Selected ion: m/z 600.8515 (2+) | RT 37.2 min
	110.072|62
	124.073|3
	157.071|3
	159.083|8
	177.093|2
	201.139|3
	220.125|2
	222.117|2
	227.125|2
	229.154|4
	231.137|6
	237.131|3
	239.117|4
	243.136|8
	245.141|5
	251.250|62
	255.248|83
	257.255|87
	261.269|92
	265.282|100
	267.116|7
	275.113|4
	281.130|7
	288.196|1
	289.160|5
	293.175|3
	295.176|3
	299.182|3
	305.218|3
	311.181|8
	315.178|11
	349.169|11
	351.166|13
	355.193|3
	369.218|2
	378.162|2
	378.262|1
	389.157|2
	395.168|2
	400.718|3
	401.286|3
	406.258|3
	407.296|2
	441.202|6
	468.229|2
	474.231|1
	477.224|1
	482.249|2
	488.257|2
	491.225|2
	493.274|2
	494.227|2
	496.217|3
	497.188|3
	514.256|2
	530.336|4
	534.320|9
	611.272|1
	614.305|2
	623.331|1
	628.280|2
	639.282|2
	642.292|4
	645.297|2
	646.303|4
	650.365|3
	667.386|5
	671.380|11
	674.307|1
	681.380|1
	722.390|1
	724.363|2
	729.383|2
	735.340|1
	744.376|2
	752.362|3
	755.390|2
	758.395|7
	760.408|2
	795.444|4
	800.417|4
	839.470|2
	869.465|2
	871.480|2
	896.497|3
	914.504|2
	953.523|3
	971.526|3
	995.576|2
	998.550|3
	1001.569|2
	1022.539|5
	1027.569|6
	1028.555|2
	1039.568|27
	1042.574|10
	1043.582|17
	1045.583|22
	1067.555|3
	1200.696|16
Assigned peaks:
| m/z | ion |
|---|---|
| 401.286 | y3 |
| 530.336 | y4 |
| 667.386 | y5 |
| 795.444 | y6 |
| 406.258 | b1 |
| 534.320 | b2 |
| 671.380 | b3 |
| 800.417 | b4 |
| 400.718 | b4^2 |
| 650.365 | y5-NH3 |
| 378.262 | a1 |
| 1200.696 | prec |
| 110.072 | immonium H |
Interpretation: (+304.21)-TQHEILR - 90%
Mods: a TMTpro tag on the N-terminus
Precursor mass error: -5.2 ppm
Matched intensity: 14%
Bonds covered: 4 of 6
Order not fixed by the main ion series: I5-R7

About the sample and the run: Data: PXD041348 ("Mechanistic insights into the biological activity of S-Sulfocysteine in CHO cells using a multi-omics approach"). Material from Cricetulus griseus was analysed. Sample conditions: run type: fraction series; strain: CHO-K1 GS; material: cells; extract: tryptic peptides, high pH reversed-phase fraction; fraction: fraction 2. Protein cleavage by trypsin. MS instrument: timsTOF Pro.